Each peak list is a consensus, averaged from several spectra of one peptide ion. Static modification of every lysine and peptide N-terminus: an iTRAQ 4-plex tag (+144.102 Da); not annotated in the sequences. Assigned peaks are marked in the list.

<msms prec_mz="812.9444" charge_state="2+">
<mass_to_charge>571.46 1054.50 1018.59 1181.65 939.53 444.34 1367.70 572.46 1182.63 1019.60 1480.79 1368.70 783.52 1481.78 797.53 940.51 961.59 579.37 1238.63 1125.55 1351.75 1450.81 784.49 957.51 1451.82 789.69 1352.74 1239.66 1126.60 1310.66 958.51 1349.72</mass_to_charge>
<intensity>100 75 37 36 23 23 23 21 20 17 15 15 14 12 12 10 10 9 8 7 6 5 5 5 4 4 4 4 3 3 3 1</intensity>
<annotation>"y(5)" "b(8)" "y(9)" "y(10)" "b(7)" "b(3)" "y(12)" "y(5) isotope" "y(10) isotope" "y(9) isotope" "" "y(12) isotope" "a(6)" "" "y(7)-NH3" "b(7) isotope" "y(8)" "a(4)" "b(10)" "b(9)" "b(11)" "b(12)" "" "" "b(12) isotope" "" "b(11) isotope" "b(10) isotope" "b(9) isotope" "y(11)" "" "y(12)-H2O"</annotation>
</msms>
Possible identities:
- LGEYGFQN(+0.98)ALIVR (95%)
Formula: C72[13C]3H117N18[15N]O21
Calculated monoisotopic mass: 1623.8742 Da
Intensity explained: 92%
Bonds covered: 11 of 12
Residues whose order the peaks leave open: F6-Q7

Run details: Origin (species): Arabidopsis thaliana. Fragmented by CID. Expect fragment mass errors of up to 0.5 m/z.